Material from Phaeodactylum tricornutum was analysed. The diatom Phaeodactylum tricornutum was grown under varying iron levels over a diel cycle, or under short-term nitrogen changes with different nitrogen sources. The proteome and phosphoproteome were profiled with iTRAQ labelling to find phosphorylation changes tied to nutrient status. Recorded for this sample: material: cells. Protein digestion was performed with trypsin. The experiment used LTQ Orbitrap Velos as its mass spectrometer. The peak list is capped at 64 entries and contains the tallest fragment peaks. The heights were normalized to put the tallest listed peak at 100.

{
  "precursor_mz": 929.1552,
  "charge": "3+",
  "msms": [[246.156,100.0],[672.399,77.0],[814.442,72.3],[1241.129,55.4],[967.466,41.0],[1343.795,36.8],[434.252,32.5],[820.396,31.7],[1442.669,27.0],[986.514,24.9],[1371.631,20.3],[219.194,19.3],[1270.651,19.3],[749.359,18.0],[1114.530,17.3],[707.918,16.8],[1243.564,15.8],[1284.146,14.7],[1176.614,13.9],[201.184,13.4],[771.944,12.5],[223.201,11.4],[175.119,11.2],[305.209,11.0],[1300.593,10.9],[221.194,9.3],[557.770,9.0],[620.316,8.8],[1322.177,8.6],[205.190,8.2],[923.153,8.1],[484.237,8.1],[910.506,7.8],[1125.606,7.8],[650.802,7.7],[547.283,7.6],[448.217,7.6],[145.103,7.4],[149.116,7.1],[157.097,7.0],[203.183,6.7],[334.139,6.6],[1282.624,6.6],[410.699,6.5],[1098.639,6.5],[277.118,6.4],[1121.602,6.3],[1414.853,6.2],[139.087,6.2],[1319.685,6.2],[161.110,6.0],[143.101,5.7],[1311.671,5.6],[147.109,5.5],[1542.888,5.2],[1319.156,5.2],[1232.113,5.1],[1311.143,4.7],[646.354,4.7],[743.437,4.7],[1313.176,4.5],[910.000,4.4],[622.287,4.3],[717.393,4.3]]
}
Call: [iTRAQ8plex]-EGEEAFFEGAAPK[iTRAQ8plex]PAVVSDAR
Confidence: confident
Modifications: an iTRAQ 8-plex tag on the N-terminus and an iTRAQ 8-plex tag on K13
Theoretical neutral mass: 2784.4544 Da
Cleavages seen: 17 of 20
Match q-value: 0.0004
Protein: 60S ribosomal protein L6 (PTTT1_LOCUS46281, A0A8J9TCI9)
Taxon: Phaeodactylum tricornutum
Neutral mass: 2784.444 Da
Annotation: 175.119 = y1 +R, 246.156 = y2 +A, 448.217 = y4 +SD, 547.283 = y5 +V, 646.354 = y6 +V, 717.393 = y7 +A, 814.442 = y8 +P, 1343.795 = y10 +PK[iTRAQ8plex], 672.399 = y10^2, 707.918 = y11^2 +A, 743.437 = y12^2 +A, 1542.888 = y13 +G, 771.944 = y13^2, 910.000 = y15^2 +FE, 1176.614 = y20^2, 434.252 = b1 +[iTRAQ8plex]-E, 620.316 = b3 +GE, 749.359 = b4 +E, 820.396 = b5 +A, 967.466 = b6 +F, 1114.530 = b7 +F, 1243.564 = b8 +E, 1300.593 = b9 +G, 1371.631 = b10 +A, 1442.669 = b11 +A, 986.514 = b13^2 +PK[iTRAQ8plex], 1270.651 = b19^2, 923.153 = precursor-H2O^3, 277.118 = int FE, 334.139 = int FEG, 305.209 = tag ion, 910.506 = y15^2 iso1